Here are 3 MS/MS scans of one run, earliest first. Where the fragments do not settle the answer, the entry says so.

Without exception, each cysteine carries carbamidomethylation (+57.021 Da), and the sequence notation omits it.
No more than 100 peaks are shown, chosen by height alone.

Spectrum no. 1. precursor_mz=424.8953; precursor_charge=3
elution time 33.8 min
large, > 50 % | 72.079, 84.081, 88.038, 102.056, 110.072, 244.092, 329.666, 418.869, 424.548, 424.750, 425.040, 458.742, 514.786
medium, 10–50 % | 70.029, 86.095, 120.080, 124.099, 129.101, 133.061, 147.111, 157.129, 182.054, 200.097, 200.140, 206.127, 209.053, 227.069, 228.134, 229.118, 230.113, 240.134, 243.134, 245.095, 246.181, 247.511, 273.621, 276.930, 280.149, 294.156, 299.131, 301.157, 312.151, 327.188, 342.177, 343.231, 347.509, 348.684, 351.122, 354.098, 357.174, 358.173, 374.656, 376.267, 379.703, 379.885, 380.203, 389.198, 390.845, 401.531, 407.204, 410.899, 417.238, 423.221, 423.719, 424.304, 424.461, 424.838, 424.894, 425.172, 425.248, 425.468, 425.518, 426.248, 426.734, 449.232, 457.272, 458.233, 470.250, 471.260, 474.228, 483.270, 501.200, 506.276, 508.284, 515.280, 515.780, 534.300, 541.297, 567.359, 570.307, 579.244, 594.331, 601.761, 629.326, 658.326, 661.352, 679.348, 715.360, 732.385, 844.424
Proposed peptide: VQELAAEK[Carbamyl]DVK (low)
Assignments: y1 (147.111), y2 (246.181), y5 (661.352), y6 (732.385), b2 (228.134), b3 (357.174), b5 (541.297), y1-H2O (129.101), y4-NH3 (515.280), y6-NH3 (715.360), b6-H2O (594.331), a2 (200.140), parent+++ (424.894), imm(V) (72.079), imm(K-NH3) (84.081), imm(L/I) (86.095), imm(D) (88.038), imm(E) (102.056)

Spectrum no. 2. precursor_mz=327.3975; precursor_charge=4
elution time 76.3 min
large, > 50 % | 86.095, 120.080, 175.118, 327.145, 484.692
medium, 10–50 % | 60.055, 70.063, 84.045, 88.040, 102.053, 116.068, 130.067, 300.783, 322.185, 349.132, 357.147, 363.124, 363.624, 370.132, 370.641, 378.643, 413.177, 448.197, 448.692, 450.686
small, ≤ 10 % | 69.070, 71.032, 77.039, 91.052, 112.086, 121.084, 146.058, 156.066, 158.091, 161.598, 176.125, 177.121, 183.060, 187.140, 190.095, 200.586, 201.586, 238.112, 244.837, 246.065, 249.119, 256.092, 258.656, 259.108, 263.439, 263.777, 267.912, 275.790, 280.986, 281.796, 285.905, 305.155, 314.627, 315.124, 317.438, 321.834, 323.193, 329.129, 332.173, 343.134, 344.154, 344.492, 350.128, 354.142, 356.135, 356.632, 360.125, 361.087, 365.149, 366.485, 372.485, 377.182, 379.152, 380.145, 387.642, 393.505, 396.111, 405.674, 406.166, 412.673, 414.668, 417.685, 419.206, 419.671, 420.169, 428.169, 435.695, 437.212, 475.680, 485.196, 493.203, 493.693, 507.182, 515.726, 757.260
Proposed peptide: unknown

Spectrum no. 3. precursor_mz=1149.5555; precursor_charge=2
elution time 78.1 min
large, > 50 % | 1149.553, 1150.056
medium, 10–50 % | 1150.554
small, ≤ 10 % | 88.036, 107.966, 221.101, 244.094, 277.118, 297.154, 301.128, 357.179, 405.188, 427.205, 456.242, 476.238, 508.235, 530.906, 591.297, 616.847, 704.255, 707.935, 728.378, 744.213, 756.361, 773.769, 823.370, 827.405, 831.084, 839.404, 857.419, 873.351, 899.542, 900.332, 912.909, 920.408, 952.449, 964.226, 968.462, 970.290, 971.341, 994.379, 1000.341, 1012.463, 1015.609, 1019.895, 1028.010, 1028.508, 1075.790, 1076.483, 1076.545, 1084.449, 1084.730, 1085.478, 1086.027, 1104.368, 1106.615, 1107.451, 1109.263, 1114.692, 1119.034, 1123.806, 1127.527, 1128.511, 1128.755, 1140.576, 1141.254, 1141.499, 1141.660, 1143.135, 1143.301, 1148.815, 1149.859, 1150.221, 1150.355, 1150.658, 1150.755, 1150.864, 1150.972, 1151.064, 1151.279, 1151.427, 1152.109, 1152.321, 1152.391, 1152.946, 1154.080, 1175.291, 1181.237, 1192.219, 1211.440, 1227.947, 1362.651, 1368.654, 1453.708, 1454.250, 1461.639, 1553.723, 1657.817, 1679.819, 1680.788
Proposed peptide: unassigned

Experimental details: Organism(s): Haloferax mediterranei ATCC 33500. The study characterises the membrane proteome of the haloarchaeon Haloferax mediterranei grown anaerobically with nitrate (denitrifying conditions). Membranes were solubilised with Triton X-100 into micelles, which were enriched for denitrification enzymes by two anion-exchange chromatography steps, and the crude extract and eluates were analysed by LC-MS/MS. Experimental condition: strain: R-4 (ATCC 33500); material: membrane fraction (detergent micelles); genotype: wild type; treatment: anaerobic with 50 mM nitrate (denitrifying); time: 6 days anaerobic incubation; medium: 20% salt water with 0.5% yeast extract; extract: Triton X-100 solubilised membrane proteins; method: reversed-phase peptide LC, positive ESI QTOF, Auto MS/MS. Proteins were digested with trypsin. These are CID spectra.